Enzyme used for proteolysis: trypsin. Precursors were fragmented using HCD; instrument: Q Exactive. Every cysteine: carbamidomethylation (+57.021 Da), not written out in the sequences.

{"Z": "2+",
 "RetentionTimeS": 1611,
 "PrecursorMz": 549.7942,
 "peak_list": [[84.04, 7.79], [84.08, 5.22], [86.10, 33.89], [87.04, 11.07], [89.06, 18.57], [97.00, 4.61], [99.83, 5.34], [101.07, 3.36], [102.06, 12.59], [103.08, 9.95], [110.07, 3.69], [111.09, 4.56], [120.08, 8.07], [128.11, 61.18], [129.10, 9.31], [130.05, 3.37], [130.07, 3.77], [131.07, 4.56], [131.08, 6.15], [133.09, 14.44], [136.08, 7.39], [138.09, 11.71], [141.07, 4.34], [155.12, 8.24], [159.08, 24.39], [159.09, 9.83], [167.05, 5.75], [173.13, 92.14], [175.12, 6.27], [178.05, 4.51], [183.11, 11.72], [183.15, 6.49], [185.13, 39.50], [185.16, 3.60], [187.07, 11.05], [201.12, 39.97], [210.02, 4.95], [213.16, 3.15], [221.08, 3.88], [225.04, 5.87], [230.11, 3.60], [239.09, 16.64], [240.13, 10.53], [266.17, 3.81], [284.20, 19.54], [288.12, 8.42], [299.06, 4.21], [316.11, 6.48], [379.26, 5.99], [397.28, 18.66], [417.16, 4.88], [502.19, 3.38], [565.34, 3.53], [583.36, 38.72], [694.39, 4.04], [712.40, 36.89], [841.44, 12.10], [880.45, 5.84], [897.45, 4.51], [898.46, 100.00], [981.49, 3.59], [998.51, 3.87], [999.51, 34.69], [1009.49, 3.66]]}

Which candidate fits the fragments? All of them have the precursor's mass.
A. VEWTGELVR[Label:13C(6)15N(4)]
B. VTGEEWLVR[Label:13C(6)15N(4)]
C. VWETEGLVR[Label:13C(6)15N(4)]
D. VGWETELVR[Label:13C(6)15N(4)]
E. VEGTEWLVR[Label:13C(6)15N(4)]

Best fit: B

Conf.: almost certain, 99%
What each peak is: [(185.13, "y1"), (284.20, "y2"), (397.28, "y3"), (583.36, "y4"), (712.40, "y5"), (841.44, "y6"), (898.46, "y7"), (999.51, "y8"), (201.12, "b2"), (694.39, "y5-18"), (880.45, "y7-18"), (981.49, "y8-18"), (183.11, "b2-18"), (240.13, "b3-18"), (173.13, "a2"), (131.08, "int(TG-28)"), (141.07, "int(TG-18)"), (159.08, "int(TG)"), (185.16, "int(LV-28)"), (187.07, "int(GE)"), (213.16, "int(LV)"), (288.12, "int(TGE)"), (316.11, "int(GEE)"), (417.16, "int(TGEE)"), (502.19, "int(GEEW)"), (84.04, "Imm-E-18"), (86.10, "Imm-L/I"), (102.06, "Imm-E"), (159.09, "Imm-W")]